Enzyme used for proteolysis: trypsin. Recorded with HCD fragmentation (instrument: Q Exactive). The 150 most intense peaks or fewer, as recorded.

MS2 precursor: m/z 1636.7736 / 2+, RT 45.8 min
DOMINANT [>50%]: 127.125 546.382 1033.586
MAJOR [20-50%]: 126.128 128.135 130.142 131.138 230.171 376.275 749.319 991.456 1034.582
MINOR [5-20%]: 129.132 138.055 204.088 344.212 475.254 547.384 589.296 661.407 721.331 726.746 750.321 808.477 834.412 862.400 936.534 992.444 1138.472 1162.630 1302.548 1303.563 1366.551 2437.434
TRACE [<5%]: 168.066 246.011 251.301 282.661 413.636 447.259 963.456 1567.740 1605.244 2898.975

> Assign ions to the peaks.
y1 +K(+229.16): 376.275
y3 +GL: 546.382
y4 +D: 661.407
y5 +F: 808.477
y7 +GA: 936.534
y8 +P: 1033.586
y9 +E: 1162.630
b1 +(+229.16)-N: 344.212
b2 +M: 475.254
b3 +N: 589.296
b4 +C(+57.02): 749.319
b5 +I: 862.400
b6 +E: 991.456
a2: 447.259
a4: 721.331
a5: 834.412
a6: 963.456
whole tag: 230.171
tag reporter: 126.128
tag reporter: 127.125
tag reporter: 128.135
tag reporter: 129.132
tag reporter: 130.142
tag reporter: 131.138
y3 isotope: 547.384
b4 isotope: 750.321
y8 isotope: 1034.582

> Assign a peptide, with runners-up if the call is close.
(+229.16)-NMNC(+57.02)IEM(+15.99)GGNPLENSGFEPGAFDGLK(+229.16) - almost certain, 99%

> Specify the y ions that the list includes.
y1, y3, y4, y5, y7, y8 and y9.

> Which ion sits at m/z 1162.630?
Peak at m/z 1162.630, assigned y9: the last 9 residues (EPGAFDGLK), charge 1+.

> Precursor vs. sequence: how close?
The theoretical m/z is 1636.7750, which gives an error of -0.8 ppm.

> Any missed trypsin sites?
No.